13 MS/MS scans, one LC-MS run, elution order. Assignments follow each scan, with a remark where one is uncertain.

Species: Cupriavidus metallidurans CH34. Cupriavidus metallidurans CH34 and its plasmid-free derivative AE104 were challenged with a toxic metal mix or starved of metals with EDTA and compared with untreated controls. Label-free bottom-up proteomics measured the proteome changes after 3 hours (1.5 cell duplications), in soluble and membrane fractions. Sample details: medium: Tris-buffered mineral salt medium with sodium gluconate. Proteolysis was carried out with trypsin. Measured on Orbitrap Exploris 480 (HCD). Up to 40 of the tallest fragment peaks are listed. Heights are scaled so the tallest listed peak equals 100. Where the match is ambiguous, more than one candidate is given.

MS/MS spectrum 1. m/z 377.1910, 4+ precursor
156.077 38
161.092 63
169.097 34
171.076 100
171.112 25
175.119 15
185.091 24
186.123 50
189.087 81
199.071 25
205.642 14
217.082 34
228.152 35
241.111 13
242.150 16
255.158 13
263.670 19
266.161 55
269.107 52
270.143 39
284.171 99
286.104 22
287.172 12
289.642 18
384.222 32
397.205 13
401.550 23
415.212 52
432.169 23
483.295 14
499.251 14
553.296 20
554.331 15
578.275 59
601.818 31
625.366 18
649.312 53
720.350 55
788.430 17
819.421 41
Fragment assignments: 161.092 -> a2, 171.076 -> b2-18, 171.112 -> internal VA, 189.087 -> b2, 199.071 -> internal TD-18, 217.082 -> internal TD, 241.111 -> internal MH-28, 242.150 -> internal VAA, 266.161 -> y2-18, 269.107 -> internal MH, 284.171 -> y2, 286.104 -> b3-18, 287.172 -> internal TK[+57.0215], 289.642 -> y4(2+), 384.222 -> internal PTK[+57.0215], 397.205 -> y3-18, 401.550 -> y10(3+), 415.212 -> y3, 432.169 -> internal YMH, 483.295 -> internal PTK[+57.0215]V, 499.251 -> internal DPTK[+57.0215], 553.296 -> y9(2+), 554.331 -> internal PTK[+57.0215]VA, 578.275 -> y4, 601.818 -> y10(2+), 625.366 -> internal PTK[+57.0215]VAA, 649.312 -> y5, 720.350 -> y6, 819.421 -> y7
Top hit: STDPTK[+57.0215]VAAYMHK
Chance of being right: 0.70
Alternative assignments: none

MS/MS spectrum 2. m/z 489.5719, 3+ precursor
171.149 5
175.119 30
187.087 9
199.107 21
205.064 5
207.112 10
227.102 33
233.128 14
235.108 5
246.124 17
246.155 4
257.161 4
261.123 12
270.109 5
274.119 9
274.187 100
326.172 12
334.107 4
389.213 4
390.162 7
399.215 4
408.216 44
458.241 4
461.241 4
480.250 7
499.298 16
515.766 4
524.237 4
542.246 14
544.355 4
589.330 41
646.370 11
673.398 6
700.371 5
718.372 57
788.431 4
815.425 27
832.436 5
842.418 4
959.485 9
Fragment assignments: 175.119 -> y1, 246.124 -> a2, 246.155 -> y2, 274.119 -> b2, 480.250 -> y8(2+), 515.766 -> y9(2+), 544.355 -> y4, 673.398 -> y5, 788.431 -> y6, 959.485 -> y8
Top hit: SWYAGNDEK[+57.0215]IAR
Chance of being right: 0.75
Alternative assignments: none

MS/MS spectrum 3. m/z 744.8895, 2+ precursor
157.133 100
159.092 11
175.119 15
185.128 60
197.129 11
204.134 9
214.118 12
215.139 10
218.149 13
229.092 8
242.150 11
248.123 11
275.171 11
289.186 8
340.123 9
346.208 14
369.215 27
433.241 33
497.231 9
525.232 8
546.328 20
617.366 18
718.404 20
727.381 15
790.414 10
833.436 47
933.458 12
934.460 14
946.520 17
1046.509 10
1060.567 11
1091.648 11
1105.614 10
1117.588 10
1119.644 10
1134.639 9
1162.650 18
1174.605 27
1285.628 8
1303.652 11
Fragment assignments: 157.133 -> a2, 185.128 -> b2, 218.149 -> y2, 229.092 -> internal GGN, 289.186 -> y3, 346.208 -> y4, 433.241 -> y5, 525.232 -> b6-17, 546.328 -> y6, 617.366 -> y7, 718.404 -> y8, 833.436 -> y9, 946.520 -> y10, 1060.567 -> y11, 1117.588 -> y12, 1174.605 -> y13, 1285.628 -> y14-18, 1303.652 -> y14
Top hit: ALEGGNIDTALSGAAK selected as M+1
Chance of being right: 0.99
Alternative assignments: none
PTMs: none
Chemical formula: C62H106N18O24
From protein: Isoquinoline 1-oxidoreductase subunit beta (iorB, Q1LQU5)

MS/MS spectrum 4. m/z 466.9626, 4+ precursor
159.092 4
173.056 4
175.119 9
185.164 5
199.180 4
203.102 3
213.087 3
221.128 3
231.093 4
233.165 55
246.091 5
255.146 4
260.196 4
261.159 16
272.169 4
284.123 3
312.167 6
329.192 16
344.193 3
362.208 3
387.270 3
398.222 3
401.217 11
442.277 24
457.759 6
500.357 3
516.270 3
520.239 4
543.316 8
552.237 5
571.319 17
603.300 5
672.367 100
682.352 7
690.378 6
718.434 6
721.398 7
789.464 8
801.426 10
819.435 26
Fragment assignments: 173.056 -> b2, 175.119 -> y1, 516.270 -> y4, 520.239 -> y9-64(2+), 552.237 -> y9(2+), 603.300 -> y5
Top hit: N[+0.9840]GAYEIITM[+15.9949]DHSFHGR
Chance of being right: 0.70
Alternative assignments: none

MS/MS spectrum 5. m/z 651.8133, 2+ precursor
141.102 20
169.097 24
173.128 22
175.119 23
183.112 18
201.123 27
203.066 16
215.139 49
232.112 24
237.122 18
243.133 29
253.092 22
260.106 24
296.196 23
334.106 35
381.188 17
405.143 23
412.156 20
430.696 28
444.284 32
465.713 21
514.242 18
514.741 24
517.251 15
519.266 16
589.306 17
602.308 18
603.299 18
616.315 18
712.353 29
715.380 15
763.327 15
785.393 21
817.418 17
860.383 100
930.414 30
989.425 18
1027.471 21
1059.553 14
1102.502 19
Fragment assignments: 173.128 -> a2, 175.119 -> y1, 183.112 -> b2-18, 201.123 -> b2, 296.196 -> b3-18, 430.696 -> y7(2+), 603.299 -> y5, 763.327 -> y6, 860.383 -> y7, 989.425 -> y8, 1102.502 -> y9
Top hit: VTLEPC[+57.0215]SHFGR
Chance of being right: 0.90
Alternative assignments: none
PTMs: carbamidomethylation on C6
Chemical formula: C56H87N17O17S
Error: -5.1 ppm
From protein: Riboflavin biosynthesis protein RibD (ribD, Q1LJW5)

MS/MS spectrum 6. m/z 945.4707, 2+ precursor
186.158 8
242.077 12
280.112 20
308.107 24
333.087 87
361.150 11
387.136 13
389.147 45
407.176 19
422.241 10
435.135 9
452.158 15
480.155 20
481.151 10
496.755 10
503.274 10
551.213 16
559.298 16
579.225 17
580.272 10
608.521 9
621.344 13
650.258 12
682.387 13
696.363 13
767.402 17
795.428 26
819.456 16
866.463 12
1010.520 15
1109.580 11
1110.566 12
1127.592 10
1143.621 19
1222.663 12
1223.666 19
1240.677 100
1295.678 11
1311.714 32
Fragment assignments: 280.112 -> internal C[+57.0215]F-28, 308.107 -> internal C[+57.0215]F, 333.087 -> b3, 407.176 -> internal C[+57.0215]FV, 422.241 -> internal PPQV, 452.158 -> a4, 480.155 -> b4, 559.298 -> internal PPQVH, 579.225 -> b5, 650.258 -> b6, 682.387 -> y6, 819.456 -> y7, 1143.621 -> y10, 1222.663 -> y11-18, 1223.666 -> y11-17, 1240.677 -> y11, 1311.714 -> y12
Top hit: GDC[+57.0215]FVAPPQVHHVNTVI
Chance of being right: 0.90
Alternative assignments: none
PTMs: carbamidomethylation on C3
Chemical formula: C84H128N24O24S
Error: +0.8 ppm
From protein: ABM domain-containing protein (Rmet_4862, Q1LDQ2)

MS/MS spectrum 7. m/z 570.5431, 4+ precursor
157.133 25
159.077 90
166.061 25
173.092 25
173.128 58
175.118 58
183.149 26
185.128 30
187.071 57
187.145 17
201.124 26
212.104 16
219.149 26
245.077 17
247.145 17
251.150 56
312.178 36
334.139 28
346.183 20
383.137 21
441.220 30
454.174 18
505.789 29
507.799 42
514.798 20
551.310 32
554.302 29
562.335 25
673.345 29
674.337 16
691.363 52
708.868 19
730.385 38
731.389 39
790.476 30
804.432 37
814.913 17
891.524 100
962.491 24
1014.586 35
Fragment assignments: 157.133 -> internal IA-28, 159.077 -> a2, 173.092 -> internal TA, 173.128 -> internal SI-28, 175.118 -> y1, 185.128 -> internal IA, 187.071 -> b2, 201.124 -> internal SI, 219.149 -> internal FV-28, 245.077 -> internal DE, 247.145 -> internal FV, 251.150 -> internal LH, 312.178 -> y2, 334.139 -> b3, 346.183 -> y5(2+), 441.220 -> y3, 507.799 -> y8(2+), 551.310 -> y9(2+), 554.302 -> y4, 673.345 -> y11(2+), 674.337 -> y5-17, 691.363 -> y5, 708.868 -> y12(2+), 814.913 -> y15-17(2+), 1014.586 -> y8
Top hit: DAFVSIAGTADESPILHIEHR selected as M+1
Chance of being right: 0.99
Alternative assignments: none
PTMs: none
Chemical formula: C100H156N28O33
From protein: AFG1-like ATPase (Rmet_2047, Q1LLQ0)

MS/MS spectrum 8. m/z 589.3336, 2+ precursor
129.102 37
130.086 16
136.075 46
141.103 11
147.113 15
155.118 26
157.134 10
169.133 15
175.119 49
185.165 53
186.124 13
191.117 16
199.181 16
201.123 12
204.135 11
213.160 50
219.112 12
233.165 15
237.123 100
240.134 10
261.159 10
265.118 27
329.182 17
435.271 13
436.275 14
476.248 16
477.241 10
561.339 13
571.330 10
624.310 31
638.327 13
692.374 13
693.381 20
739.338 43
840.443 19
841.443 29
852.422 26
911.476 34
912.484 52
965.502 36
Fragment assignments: 175.119 -> y1, 185.165 -> a2, 213.160 -> b2, 477.241 -> y5, 624.310 -> y6, 739.338 -> y7, 852.422 -> y8, 965.502 -> y9
Top hit: LVLLDFASGSR
Chance of being right: 0.99
Alternative assignments: none
PTMs: none
Chemical formula: C53H88N14O16
Error: +2.0 ppm
From protein: DNA-binding transcriptional regulator (LysR-family) (Rmet_0528, Q1LR12)

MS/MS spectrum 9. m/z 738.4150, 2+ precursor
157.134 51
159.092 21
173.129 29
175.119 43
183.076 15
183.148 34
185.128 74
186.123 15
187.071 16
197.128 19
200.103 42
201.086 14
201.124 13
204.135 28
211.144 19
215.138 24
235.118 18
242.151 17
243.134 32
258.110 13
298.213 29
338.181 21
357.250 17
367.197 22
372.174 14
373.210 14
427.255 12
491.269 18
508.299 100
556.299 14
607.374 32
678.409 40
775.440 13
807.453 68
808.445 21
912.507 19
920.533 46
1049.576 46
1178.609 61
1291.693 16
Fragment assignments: 157.134 -> a2, 175.119 -> y1, 183.076 -> internal EA-18, 185.128 -> b2, 197.128 -> internal VP, 201.086 -> internal EA, 215.138 -> internal IE-28, 235.118 -> internal PH, 243.134 -> internal IE, 298.213 -> b3, 372.174 -> internal IEE, 427.255 -> b4, 491.269 -> y4-17, 508.299 -> y4, 556.299 -> b5, 607.374 -> y5, 678.409 -> y6, 807.453 -> y7, 920.533 -> y8, 1049.576 -> y9, 1178.609 -> y10, 1291.693 -> y11
Top hit: ALIEELEAVPHVR
Chance of being right: 0.99
Alternative assignments: none
PTMs: none
Chemical formula: C66H110N18O20
Error: +0.7 ppm
From protein: HAD-superfamily hydrolase, subfamily IA (Rmet_0110, Q1LS80)

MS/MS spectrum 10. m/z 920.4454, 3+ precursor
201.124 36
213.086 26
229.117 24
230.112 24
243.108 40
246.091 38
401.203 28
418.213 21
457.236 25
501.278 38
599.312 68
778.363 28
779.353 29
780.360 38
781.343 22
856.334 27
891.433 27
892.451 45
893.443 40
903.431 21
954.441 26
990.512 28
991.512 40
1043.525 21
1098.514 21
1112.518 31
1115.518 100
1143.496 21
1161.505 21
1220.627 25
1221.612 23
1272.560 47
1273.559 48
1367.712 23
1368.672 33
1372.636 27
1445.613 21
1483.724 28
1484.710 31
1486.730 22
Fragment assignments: -
Top hit: none found

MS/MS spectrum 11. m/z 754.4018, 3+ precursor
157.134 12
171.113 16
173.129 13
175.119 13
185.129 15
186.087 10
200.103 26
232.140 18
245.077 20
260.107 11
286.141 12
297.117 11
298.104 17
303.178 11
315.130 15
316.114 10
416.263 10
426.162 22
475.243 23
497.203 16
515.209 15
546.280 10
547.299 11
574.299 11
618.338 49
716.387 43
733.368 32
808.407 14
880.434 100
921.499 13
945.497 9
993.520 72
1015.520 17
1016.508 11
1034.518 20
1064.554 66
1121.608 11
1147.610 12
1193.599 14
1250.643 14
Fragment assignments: 171.113 -> b2, 175.119 -> y1, 232.140 -> y2, 286.141 -> internal VAD, 475.243 -> y4, 546.280 -> y5, 574.299 -> b10(2+), 716.387 -> y7, 808.407 -> y15-18(2+), 1015.520 -> y10, 1016.508 -> b9-18, 1034.518 -> b9, 1147.610 -> b10
Top hit: AVTDLKQDYIVADIGLAGWGR
Chance of being right: 0.90
Alternative assignments: none
PTMs: none
Chemical formula: C102H161N27O31
Error: -0.7 ppm
From protein: Adenosylhomocysteinase (ahcY, Q1LS20)

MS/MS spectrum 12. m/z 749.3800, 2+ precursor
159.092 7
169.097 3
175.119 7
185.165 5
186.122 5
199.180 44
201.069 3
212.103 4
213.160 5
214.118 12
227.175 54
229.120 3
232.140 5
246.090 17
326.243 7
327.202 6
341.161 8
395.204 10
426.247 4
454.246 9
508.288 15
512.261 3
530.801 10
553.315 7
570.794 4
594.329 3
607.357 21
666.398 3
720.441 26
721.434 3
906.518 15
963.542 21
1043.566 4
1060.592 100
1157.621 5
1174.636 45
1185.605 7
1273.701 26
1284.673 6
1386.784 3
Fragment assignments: 159.092 -> Imm-W, 246.090 -> b2, 512.261 -> y4
Top hit: MNVGQILETHLGW
Chance of being right: 0.35
Alternative assignments: none

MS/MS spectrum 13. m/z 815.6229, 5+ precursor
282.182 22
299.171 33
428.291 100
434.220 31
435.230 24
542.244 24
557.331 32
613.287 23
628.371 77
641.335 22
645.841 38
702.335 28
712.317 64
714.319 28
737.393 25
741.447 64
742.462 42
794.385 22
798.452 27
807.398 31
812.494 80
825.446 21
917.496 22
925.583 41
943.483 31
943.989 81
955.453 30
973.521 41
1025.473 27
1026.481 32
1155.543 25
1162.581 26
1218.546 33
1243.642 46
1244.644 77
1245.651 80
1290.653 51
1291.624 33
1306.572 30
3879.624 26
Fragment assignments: 282.182 -> internal PLA, 299.171 -> b3, 428.291 -> y4, 557.331 -> y5, 628.371 -> y6, 645.841 -> b13(2+), 741.447 -> y7, 812.494 -> y8, 925.583 -> y9, 1290.653 -> b13
Top hit: GQLQEALDHGALGLSTGLAYAN[+0.9840]AFHAPTDEVLALAEPLAK
Chance of being right: 0.50
Alternative assignments: GQLQEALDHGALGLSTGLAYANAFHAPTDEVLALAEPLAK selected as M+1 [0.10]
The 1 Da shift has two readings: isotope or deamidation.